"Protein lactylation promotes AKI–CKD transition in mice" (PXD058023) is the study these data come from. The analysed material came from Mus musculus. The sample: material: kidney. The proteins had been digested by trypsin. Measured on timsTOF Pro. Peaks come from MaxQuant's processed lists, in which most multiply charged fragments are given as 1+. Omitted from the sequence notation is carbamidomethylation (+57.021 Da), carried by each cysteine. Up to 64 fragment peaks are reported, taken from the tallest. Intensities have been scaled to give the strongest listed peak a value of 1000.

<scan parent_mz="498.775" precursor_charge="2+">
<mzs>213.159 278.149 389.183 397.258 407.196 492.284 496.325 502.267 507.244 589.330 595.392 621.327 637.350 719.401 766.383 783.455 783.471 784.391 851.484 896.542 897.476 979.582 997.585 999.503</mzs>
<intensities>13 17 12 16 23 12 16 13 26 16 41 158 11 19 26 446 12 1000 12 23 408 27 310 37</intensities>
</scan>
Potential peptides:
#1 VLYK(+86.04)EMK 0.90
Molecular formula: C46H77N9O13S
Calculated mass: 995.5362 Da
Explained intensity: 63%
Source protein: Transmembrane emp24 domain-containing protein 7 (Tmed7, D3YZZ5)
Position in protein: 84-90
Observed mass: 995.535 Da
Fragment assignments:
784.391 y5
897.476 y6
621.327 y4
507.244 int(YK(+86.04)E)
766.383 y5-H2O
407.196 y3
719.401 b5
213.159 b2
389.183 y3-H2O